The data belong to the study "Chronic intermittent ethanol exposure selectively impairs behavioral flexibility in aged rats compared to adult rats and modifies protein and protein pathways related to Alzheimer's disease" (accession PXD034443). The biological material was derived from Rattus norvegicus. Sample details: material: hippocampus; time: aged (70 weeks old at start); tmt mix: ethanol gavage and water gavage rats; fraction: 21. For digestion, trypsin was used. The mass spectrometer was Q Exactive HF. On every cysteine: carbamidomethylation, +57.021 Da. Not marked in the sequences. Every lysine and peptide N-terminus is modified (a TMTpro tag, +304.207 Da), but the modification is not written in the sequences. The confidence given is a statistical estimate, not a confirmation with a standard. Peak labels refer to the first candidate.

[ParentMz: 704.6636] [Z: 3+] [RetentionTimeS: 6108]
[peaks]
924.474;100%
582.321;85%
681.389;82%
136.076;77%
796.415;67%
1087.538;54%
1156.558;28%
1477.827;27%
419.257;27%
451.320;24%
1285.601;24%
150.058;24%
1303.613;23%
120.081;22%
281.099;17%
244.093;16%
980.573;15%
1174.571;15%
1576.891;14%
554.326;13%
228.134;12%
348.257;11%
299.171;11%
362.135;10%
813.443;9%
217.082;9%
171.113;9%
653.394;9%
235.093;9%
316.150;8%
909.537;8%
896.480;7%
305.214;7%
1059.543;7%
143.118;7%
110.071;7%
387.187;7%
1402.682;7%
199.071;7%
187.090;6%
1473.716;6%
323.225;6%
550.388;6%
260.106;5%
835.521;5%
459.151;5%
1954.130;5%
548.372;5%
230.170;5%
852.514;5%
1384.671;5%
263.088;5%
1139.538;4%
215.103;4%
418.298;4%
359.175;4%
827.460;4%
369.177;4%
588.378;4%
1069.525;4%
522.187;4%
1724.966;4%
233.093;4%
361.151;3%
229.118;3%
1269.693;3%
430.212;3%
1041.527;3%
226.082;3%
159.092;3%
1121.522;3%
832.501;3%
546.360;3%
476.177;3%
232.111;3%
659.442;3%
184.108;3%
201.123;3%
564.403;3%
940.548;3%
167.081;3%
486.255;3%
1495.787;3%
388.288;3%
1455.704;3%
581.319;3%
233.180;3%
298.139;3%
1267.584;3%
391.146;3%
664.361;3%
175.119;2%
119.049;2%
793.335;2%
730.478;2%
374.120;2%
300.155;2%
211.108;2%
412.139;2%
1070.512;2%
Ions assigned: y1 +M = 150.058 | y2 +M = 281.099 | y3 +M = 412.139 | b1 +N = 419.257 | b2 +Y = 582.321 | b3 +V = 681.389 | b4 +D = 796.415 | b5 +Q = 924.474 | b6 +Y = 1087.538 | b7 +S = 1174.571 | b8 +E = 1303.613 | b9 +V = 1402.682 | b10 +A = 1473.716 | y2-H2O = 263.088 | y4-H2O = 522.187 | b3-NH3 = 664.361 | b6-H2O = 1069.525 | b6-NH3 = 1070.512 | b7-H2O = 1156.558 | b8-H2O = 1285.601 | b9-H2O = 1384.671 | b10-H2O = 1455.704 | a2 = 554.326 | a3 = 653.394 | a5 = 896.480 | a6 = 1059.543 | internal VA-CO = 143.118 | internal VA = 171.113 | internal SE-H2O = 199.071 | internal EV-CO = 201.123 | internal EV-H2O = 211.108 | internal VD = 215.103 | internal SE = 217.082 | internal VQ = 228.134 | internal EV = 229.118 | internal QM-CO = 232.111 | internal DQ = 244.093 | internal QM = 260.106 | internal SEV-H2O = 298.139 | internal AVQ = 299.171 | internal EVA = 300.155 | internal SEV = 316.150 | internal VQM = 359.175 | internal SEVA = 387.187 | internal QMM = 391.146 | internal AVQM = 430.212 | Y immonium = 136.076 | whole tag = 305.214
Sequences that fit:
- NYVDQYSEVAVQMMM [0.99]
PTMs: only the fixed ones; Calculated mass: 2110.9698 Da; Error: -0.4 ppm; Matched intensity: 73%; Bond coverage: 13 of 14; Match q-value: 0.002; Taxon: Rattus norvegicus; Observed mass: 2110.969 Da; Termini: one end was not made by the enzyme; Residues whose order the peaks leave open: V11-Q12